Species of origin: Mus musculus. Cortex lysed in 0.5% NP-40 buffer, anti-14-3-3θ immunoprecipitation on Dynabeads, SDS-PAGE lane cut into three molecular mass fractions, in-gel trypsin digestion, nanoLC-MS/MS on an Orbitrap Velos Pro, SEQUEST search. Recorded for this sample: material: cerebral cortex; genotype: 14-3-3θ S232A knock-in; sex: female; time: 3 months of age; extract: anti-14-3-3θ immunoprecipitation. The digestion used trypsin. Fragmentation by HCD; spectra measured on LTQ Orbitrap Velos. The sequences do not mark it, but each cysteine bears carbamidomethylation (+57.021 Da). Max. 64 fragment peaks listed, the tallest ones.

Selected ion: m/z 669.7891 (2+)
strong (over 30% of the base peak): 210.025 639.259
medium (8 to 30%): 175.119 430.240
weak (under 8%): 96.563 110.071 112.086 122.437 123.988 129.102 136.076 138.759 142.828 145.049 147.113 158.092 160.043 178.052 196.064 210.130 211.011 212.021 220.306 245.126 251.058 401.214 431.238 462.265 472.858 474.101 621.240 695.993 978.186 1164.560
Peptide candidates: no confident match